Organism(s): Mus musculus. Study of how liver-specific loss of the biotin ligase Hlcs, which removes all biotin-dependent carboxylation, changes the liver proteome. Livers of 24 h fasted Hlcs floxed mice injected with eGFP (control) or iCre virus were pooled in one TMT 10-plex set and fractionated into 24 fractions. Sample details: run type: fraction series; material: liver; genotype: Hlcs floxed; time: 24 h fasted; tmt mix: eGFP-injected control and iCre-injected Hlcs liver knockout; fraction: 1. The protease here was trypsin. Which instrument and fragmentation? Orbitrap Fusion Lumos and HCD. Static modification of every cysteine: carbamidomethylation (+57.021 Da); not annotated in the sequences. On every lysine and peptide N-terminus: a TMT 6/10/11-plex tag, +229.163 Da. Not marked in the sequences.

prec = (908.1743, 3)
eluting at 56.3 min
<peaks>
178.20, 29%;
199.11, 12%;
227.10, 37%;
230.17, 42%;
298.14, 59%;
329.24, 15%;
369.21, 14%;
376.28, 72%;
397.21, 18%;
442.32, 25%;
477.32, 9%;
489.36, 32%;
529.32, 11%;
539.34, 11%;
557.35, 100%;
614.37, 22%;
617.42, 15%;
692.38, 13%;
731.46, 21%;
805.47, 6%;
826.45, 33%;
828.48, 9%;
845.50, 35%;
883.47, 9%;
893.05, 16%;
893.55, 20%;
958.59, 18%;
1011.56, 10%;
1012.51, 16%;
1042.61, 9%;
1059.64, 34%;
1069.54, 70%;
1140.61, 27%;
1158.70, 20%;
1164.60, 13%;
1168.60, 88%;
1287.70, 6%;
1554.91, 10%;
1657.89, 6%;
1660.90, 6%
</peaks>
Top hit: VLN[+0.9840]GPDGEGVPEAVVTLNNQIK
ID confidence: 99%
Runners-up: n/a
Mods: deamidation on N3
Chemical formula: C114[13C]8H202N28[15N]2O39
Calculated mass: 2721.4955 Da
Explained intensity: 84%
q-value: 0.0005
Protein match: BOS complex subunit NOMO1 (Nomo1, Q6GQT9)
Protein's organism: Mus musculus
Observed mass: 2721.501 Da
Order not fixed by the main ion series: P5-D6, P11-V14
Interpreted peaks: 557.35 -> b3, 1168.60 -> b10, 376.28 -> y1, 1069.54 -> b9, 298.14 -> internal PEA, 230.17 -> intact tag, 227.10 -> internal PE, 845.50 -> y5, 1059.64 -> y7, 826.45 -> b6, 489.36 -> y2, 1140.61 -> a10, 442.32 -> b2, 614.37 -> b4, 731.46 -> y4, 1158.70 -> y8, 958.59 -> y6, 397.21 -> internal VPEA, 1012.51 -> b8, 329.24 -> b1, 617.42 -> y3, 199.11 -> internal PE-CO, 539.34 -> b3-H2O, 1554.91 -> y12, 1042.61 -> y7-NH3, 883.47 -> b7, 828.48 -> y5-NH3